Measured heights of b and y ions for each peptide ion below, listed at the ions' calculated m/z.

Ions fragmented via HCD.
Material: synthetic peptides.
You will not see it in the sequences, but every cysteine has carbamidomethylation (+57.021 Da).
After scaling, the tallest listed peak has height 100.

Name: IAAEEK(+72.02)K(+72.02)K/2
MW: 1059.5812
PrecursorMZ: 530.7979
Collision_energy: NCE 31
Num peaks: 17
147.113 13 y1
185.128 73 b2
256.166 13 b3
338.697 1 y4^2
347.229 17 y2
385.208 5 b4
403.219 3 y5^2
438.737 13 y6^2
457.745 1 b7^2
474.256 3 y7^2
514.251 6 b5
547.345 17 y3
676.388 25 y4
805.430 25 y5
876.467 100 y6
914.483 1 b7
947.504 53 y7

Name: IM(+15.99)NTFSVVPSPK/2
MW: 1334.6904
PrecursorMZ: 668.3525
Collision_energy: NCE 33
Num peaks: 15
147.113 11 y1
244.166 50 y2
261.127 29 b2
331.198 11 y3
375.170 8 b3
428.250 100 y4
476.217 7 b4
527.319 26 y5
611.810 3 y11^2
626.387 8 y6
713.419 34 y7
860.488 38 y8
961.535 20 y9
1075.578 55 y10
1222.614 4 y11

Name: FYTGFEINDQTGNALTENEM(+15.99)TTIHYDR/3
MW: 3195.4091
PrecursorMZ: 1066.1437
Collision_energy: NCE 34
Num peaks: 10
175.119 100 y1
290.146 13 y2
311.139 53 b2
453.209 46 y3
590.268 93 y4
591.266 36 y9^2
703.352 24 y5
804.400 25 y6
905.448 18 y7
1295.568 20 y10

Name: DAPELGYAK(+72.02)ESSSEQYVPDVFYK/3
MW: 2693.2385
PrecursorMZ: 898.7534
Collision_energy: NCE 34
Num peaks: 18
147.113 20 y1
187.071 4 b2
284.124 6 b3
310.176 18 y2
384.700 4 y6^2
413.167 11 b4
457.245 22 y3
556.313 16 y4
583.272 5 b6
671.340 6 y5
768.393 100 y6
817.373 6 b8
867.461 27 y7
1017.489 6 b9
1030.524 17 y8
1141.547 8 y19^2
1158.583 5 y9
1287.626 4 y10